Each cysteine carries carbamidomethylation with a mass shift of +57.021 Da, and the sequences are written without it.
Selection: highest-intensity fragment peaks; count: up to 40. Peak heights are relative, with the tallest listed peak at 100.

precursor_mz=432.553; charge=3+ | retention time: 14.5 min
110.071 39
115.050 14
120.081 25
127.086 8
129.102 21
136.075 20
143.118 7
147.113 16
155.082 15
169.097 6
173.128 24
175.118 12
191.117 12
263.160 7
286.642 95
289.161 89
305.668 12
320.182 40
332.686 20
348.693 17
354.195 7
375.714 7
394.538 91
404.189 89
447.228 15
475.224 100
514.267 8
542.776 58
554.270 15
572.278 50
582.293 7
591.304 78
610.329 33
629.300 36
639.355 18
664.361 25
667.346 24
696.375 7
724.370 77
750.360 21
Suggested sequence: GGPGRELGPADGGR
ID confidence: 99%
Could also be: none
Modifications: none | Molecular formula: C52H86N20O19 | Calculated mass: 1294.6378 Da | Matched intensity: 74% | Bonds covered: 10 of 13 | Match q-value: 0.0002 | Observed mass: 1294.637 Da | Cleavage: one end was not made by the enzyme | Order not fixed by the main ion series: R5-E6
Explained peaks:
| m/z | ion |
|---|---|
| 115.050 | b2 |
| 127.086 | int(GP-CO) |
| 155.082 | int(GP) |
| 169.097 | int(PA) |
| 175.118 | y1 |
| 286.642 | y6++ |
| 289.161 | y3 |
| 394.538 | y12+++ |
| 404.189 | y4 |
| 475.224 | y5 |
| 514.267 | y10++ |
| 542.776 | y11++ |
| 554.270 | b6 |
| 572.278 | y6 |
| 582.293 | y12-H2O++ |
| 591.304 | y12++ |
| 610.329 | int(PGRELG) |
| 629.300 | y7 |
| 639.355 | a7 |
| 667.346 | b7 |
| 696.375 | a8 |
| 724.370 | b8 |

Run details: Conditions of this sample: run type: standard; material: synthetic tryptic peptide pool. The instrument was Orbitrap Fusion ETD, and the fragmentation method was HCD. These are synthetic peptides, not a digest.